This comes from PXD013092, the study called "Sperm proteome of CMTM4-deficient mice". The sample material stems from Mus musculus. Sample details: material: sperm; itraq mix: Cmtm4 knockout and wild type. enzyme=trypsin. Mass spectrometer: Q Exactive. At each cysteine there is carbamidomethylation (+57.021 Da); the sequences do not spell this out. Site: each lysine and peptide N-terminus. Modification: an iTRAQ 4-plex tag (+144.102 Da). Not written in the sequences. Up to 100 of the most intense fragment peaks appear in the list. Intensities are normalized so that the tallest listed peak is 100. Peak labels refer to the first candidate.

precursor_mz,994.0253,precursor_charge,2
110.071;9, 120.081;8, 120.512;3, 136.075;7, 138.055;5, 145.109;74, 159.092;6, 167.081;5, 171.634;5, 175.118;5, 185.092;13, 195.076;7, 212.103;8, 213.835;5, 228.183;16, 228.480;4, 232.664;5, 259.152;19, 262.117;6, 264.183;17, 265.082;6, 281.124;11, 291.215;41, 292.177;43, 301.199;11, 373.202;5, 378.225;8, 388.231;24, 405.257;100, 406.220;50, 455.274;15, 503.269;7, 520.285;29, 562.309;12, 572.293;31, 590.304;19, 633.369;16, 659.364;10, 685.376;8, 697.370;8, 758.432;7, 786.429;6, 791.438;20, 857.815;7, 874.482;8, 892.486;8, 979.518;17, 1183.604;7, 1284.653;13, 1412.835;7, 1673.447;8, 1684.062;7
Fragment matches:
ion	m/z
y(1)	291.215
y(2)	405.257
y(3)	520.285
y(4)	633.369
y(6)	791.438
y(7)	892.486
y(8)	979.518
y(10)	1183.604
y(11)	1284.653
b(1)	292.177
b(2)	406.220
b(3)	503.269
b(4)	590.304
y(2)-NH3	388.231
y(7)-H2O	874.482
b(4)-H2O	572.293
b(5)-H2O	685.376
b(6)-H2O	786.429
a(1)	264.183
a(2)	378.225
a(4)	562.309
PS-H2O internal	167.081
PS internal	185.092
NP internal	212.103
immonium F	120.081
cleaved tag	145.109
Best match: FNPSITGFSTGTLDNK (confidence 0.99)
Mods: only the fixed ones
Elemental formula: C83[13C]6H139N21[15N]2O28
Source protein: Phospholipase B1, membrane-associated (Plb1, Q3TTY0)
Location: 1152-1167
Taxon: Mus musculus
Precursor neutral mass: 1986.036 Da